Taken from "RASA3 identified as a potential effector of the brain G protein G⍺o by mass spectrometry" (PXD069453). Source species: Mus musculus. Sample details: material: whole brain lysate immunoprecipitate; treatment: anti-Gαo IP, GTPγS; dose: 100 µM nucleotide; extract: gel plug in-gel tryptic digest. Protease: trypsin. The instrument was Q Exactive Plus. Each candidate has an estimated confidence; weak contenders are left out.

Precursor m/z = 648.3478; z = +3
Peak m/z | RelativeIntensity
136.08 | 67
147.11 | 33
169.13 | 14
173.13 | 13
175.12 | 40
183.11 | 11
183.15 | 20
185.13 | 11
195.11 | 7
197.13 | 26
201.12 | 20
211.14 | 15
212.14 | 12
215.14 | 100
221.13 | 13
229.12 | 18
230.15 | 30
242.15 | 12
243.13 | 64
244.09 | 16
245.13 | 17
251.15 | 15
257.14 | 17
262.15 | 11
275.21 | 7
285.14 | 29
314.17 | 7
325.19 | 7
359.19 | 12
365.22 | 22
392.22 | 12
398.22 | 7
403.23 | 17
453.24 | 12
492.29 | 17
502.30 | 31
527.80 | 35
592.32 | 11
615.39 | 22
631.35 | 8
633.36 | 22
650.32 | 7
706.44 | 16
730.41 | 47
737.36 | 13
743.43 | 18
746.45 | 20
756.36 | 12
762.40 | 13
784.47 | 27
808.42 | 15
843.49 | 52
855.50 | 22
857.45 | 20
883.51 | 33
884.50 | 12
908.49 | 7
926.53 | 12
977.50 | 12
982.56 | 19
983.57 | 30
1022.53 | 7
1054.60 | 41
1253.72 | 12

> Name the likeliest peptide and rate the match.
TKEEMASALVHILQSTGK
P(correct): 99%

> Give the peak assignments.
y1 = 147.11, y8 = 883.51, b2 = 230.15, y6 = 633.36, y7 = 746.45, y16(2+) = 857.45, y9 = 982.56, b3 = 359.19, y4 = 392.22, y12 = 1253.72, b2-H2O = 212.14